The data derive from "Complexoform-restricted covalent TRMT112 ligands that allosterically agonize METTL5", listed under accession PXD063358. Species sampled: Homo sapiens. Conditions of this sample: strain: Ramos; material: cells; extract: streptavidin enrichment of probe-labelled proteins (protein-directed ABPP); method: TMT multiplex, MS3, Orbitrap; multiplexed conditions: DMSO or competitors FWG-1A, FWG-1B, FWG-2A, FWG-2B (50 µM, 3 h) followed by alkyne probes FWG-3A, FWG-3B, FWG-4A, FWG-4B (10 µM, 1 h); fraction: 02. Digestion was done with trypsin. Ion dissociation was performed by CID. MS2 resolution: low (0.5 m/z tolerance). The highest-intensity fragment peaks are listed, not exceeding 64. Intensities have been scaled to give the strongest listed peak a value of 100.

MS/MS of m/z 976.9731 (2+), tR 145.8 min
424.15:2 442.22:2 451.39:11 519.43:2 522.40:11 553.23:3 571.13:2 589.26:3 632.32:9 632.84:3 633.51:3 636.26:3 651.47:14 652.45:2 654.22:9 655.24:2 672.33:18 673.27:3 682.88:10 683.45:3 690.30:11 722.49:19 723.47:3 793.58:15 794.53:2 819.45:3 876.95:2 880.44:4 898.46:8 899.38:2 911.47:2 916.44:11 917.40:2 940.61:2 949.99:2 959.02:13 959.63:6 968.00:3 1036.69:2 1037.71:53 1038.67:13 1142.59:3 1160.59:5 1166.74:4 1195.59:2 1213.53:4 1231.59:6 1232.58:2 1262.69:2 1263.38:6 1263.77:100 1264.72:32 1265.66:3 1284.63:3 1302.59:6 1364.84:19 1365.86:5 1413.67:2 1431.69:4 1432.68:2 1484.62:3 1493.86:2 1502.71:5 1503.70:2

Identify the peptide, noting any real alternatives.
  EADGSETPEPFAAEAK(tmtpro) (0.99)

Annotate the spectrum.
b5-H2O at 442.22, y1 at 451.39, y2 at 522.40, b6 at 589.26, y9^2 at 632.32, y3 at 651.47, y3 isotope at 652.45, b7-H2O at 672.33, y10^2 at 682.88, b7 at 690.30, y4 at 722.49, y4 isotope at 723.47, y5 at 793.58, y5 isotope at 794.53, y13^2 at 819.45, b9-H2O at 898.46, b9 at 916.44, b9 isotope at 917.40, y6 at 940.61, precursor-H2O^2 at 968.00, y7 at 1037.71, y7 isotope at 1038.67, b11-H2O at 1142.59, b11 at 1160.59, y8 at 1166.74, b12-H2O at 1213.53, b12 at 1231.59, b12 isotope at 1232.58, y9 at 1263.77, y9 isotope at 1264.72, b13-H2O at 1284.63, b13 at 1302.59, y10 at 1364.84, y10 isotope at 1365.86, b14-H2O at 1413.67, b14 at 1431.69, b14 isotope at 1432.68, b15-H2O at 1484.62, y11 at 1493.86, b15 at 1502.71, b15 isotope at 1503.70

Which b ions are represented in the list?
b6, b7, b9, b11, b12, b13, b14 and b15.

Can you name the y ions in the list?
y1, y2, y3, y4, y5, y6, y7, y8, y9, y10, y11 and y13.

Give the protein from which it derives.
Staphylococcal nuclease domain-containing protein 1 (SND1, Q7KZF4), residues 234 to 249.

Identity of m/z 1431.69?
m/z 1431.69 corresponds to b14, i.e. the first 14 residues (EADGSETPEPFAAE), charge 1+.